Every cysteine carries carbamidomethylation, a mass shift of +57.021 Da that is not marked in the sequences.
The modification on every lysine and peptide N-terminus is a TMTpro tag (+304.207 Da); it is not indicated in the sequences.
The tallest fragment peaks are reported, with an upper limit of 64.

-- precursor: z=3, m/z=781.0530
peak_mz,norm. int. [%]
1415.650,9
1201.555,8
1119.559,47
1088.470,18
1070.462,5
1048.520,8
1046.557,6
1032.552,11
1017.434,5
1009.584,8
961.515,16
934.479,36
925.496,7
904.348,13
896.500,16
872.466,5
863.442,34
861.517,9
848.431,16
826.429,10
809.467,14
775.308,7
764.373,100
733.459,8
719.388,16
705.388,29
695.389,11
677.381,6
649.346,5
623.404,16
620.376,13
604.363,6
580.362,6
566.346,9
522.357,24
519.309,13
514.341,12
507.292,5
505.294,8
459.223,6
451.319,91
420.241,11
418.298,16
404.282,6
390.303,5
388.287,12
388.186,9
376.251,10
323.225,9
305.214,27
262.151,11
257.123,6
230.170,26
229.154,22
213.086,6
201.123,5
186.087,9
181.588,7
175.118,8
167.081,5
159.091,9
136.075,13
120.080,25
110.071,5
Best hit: none found
Neutral mass: 2340.137 Da

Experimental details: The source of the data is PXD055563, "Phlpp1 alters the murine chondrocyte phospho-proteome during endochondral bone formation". This sample is of Mus musculus origin. Recorded for this sample: material: chondrocytes; extract: total protein (unenriched); fraction: 05. Proteins were subjected to digestion with trypsin. Spectra from Orbitrap Fusion Lumos.